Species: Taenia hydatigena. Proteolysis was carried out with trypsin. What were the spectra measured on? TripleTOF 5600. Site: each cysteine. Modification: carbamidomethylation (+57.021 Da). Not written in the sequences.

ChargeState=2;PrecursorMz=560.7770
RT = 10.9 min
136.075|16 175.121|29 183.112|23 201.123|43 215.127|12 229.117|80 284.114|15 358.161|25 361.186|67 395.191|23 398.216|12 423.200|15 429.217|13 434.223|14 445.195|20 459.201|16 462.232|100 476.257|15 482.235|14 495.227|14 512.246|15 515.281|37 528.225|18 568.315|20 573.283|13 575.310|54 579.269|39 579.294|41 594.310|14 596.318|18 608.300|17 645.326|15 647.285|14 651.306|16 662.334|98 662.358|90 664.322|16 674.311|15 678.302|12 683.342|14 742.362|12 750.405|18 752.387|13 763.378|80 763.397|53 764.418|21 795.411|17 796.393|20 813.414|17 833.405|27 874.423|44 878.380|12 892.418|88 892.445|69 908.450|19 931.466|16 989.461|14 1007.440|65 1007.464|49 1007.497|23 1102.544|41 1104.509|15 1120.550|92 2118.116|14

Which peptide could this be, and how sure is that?
1) LDETSITGER | 0.99

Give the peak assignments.
175.12,y1+
201.12,a2+
229.12,b2+
358.16,b3+
361.19,y3+
459.20,b4+
462.23,y4+
495.23,y9-H2O++
528.23,b5-H2O+
575.31,y5+
645.33,y6-NH3+
662.36,y6+
742.36,b7-H2O+
763.40,y7+
874.42,y8-H2O+
892.45,y8+
989.46,y9-H2O+
1007.46,y9+
1120.55,precursor+

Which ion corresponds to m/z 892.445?
The peak at m/z 892.445 is y8+: the last 8 residues (ETSITGER), charge 1+.

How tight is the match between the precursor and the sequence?
The calculated m/z equals 560.7777; accordingly, the error equals -1.2 ppm.

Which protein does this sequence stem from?
Myoferlin (TcWFU_005265, A0ABR4QQN2, Taenia crassiceps), residues 1838 to 1847 (shared; other genes: 1).

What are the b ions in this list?
b2, b3 and b4.